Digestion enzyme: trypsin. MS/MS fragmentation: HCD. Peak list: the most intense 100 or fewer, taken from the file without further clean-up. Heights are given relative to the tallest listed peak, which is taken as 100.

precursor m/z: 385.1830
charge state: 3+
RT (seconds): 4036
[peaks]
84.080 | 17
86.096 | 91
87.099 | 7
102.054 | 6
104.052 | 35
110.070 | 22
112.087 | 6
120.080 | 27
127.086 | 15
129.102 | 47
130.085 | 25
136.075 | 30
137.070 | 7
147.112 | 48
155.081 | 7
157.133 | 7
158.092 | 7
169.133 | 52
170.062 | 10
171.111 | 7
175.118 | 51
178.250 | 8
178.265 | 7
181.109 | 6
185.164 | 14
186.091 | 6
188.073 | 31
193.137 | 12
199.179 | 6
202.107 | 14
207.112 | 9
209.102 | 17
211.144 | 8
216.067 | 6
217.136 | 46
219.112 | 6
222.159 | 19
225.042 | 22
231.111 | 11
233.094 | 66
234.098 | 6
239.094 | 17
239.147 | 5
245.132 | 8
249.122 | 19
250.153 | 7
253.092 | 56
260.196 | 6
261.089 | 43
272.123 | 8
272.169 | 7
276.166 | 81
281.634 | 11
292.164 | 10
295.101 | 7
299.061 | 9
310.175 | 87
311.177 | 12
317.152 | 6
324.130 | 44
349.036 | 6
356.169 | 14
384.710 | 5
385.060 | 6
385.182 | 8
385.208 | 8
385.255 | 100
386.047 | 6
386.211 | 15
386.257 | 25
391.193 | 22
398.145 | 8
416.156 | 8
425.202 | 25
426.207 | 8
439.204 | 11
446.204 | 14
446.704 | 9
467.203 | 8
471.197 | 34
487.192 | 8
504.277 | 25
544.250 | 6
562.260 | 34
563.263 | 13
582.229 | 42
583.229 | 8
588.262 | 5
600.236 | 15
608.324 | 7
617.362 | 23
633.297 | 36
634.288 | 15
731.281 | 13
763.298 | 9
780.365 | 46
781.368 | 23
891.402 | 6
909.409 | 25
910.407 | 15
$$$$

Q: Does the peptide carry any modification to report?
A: The answer is no.

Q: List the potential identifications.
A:
- IMEFAHDYK - 0.99

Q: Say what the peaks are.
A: 147.112 y1, 310.175 y2, 425.202 y3, 562.260 y4, 281.634 y4(2+), 633.297 y5, 317.152 y5(2+), 780.365 y6, 909.409 y7, 245.132 b2, 129.102 y1-H2O, 130.085 y1-NH3, 292.164 y2-H2O, 544.250 y4-H2O, 891.402 y7-H2O, 446.204 y7-H2O(2+), 217.136 a2, 385.182 prec(3+), 324.130 internal AHD, 356.169 internal FAH, 416.156 internal HDY, 471.197 internal FAHD, 487.192 internal AHDY, 84.080 imm. K-NH3, 86.096 imm. L/I, 102.054 imm. E, 104.052 imm. M, 110.070 imm. H, 120.080 imm. F, 136.075 imm. Y, 87.099 imm. L/I iso1, 311.177 y2 iso1, 426.207 y3 iso1, 446.704 y7-H2O(2+) iso1, 563.263 y4 iso1, 781.368 y6 iso1, 910.407 y7 iso1

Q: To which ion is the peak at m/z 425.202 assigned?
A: Ion: y3. m/z: 425.202. Corresponds to the last 3 residues (DYK), charge 1+.

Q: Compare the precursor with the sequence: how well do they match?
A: theoretical_mz=385.1831; error=-0.2 ppm.